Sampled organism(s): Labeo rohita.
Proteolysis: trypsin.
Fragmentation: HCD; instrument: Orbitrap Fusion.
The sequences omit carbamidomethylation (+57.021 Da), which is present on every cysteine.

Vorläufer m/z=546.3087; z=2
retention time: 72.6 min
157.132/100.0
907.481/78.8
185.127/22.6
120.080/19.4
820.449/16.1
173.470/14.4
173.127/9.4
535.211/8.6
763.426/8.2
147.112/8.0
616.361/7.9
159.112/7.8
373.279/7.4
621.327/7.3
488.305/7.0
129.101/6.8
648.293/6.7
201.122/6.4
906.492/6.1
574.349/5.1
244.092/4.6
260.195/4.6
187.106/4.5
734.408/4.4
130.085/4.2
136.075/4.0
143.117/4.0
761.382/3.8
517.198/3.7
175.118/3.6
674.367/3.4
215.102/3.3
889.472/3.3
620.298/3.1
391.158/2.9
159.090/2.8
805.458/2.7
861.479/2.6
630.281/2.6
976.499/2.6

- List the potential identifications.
  AISGFQDLLK (confident)

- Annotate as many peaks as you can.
  imm. F 120.080
y1-H2O 129.101
y1-NH3 130.085
y1 147.112
a2 157.132
int. IS-CO 173.127
b2 185.127
int. IS 201.122
int. QD 244.092
y2 260.195
y3 373.279
int. FQD 391.158
y4 488.305
y5 616.361
y6 763.426
y7 820.449
y8-H2O 889.472
y8 907.481

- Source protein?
  ATP-binding cassette sub-family G member 4 (ROHU_030743, A0A498LUB5), residues 1177 to 1186; it is shared, with other genes numbering 1.

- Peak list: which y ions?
  y1, y2, y3, y4, y5, y6, y7 and y8.

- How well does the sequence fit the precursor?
  By calculation the m/z is 546.3084, which means an error of +0.5 ppm.

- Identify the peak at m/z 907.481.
  For m/z 907.481, the assignment is y8: the last 8 residues (SGFQDLLK), charge 1+.